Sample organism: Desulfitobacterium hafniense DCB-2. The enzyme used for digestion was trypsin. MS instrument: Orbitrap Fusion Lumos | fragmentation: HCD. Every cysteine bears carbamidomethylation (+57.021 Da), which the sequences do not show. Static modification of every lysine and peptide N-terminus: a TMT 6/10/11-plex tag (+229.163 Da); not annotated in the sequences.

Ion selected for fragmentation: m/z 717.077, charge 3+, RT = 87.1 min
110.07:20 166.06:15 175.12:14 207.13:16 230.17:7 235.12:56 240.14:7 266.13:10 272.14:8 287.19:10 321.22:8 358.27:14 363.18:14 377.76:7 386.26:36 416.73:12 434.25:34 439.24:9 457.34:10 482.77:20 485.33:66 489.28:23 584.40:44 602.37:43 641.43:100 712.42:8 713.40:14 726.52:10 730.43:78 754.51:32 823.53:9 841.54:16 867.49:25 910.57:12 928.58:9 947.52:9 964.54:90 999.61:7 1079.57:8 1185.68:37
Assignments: y1 at 175.12 | y4 at 489.28 | y5 at 602.37 | y6 at 730.43 | y7 at 867.49 | y7^2 at 434.25 | y8 at 964.54 | y8^2 at 482.77 | y9 at 1079.57 | b1 at 287.19 | b2 at 386.26 | b3 at 485.33 | b4 at 584.40 | b5 at 641.43 | b6 at 754.51 | b7 at 841.54 | b8 at 928.58 | b9 at 999.61 | b11 at 1185.68 | y2-NH3 at 272.14 | y6-H2O at 712.42 | y6-NH3 at 713.40 | y8-NH3 at 947.52 | b7-H2O at 823.53 | b8-H2O at 910.57 | a2 at 358.27 | a3 at 457.34 | a6 at 726.52 | int. PH-CO at 207.13 | int. PH at 235.12 | int. HQ at 266.13 | int. PHQ at 363.18 | imm. H at 110.07 | whole tag at 230.17
Call: GVVVGLSSAADPHQLSLNR
Confidence in the match: confident
PTMs: only the fixed ones
Molecular formula: C90[13C]4H158N27[15N]O29
Theoretical neutral mass: 2148.1854 Da
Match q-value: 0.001
Protein match: Uncharacterized protein (Dhaf_4042, B8FT36)
Position in protein: 93-111
Measured neutral mass: 2148.209 Da
Stretches of unproven order: S16-N18